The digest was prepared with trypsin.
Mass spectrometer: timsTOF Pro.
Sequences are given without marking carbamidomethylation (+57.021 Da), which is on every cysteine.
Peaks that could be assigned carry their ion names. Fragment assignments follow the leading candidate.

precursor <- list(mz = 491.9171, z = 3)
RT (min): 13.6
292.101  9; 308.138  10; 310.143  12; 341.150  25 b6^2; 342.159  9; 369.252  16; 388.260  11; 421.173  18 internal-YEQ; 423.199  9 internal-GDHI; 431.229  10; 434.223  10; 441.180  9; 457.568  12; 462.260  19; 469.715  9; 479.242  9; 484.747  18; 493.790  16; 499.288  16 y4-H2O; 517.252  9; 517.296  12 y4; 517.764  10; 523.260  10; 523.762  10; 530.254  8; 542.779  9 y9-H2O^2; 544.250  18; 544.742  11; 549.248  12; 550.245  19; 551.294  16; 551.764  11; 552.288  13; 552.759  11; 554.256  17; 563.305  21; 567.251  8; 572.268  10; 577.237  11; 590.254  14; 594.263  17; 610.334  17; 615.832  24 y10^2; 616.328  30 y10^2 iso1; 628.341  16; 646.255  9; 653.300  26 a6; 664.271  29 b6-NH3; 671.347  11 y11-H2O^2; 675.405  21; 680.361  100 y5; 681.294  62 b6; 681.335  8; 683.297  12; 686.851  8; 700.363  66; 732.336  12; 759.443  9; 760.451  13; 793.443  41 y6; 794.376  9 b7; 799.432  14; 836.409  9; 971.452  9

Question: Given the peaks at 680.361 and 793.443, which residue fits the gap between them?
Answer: The gap is 113.082, which matches leucine or isoleucine (L/I), residue mass 113.084.

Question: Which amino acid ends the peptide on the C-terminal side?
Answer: It is lysine (K).

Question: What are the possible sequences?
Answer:
* NEKGDHIYEQIK (99%)

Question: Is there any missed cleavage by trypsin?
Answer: missed=1; after K3.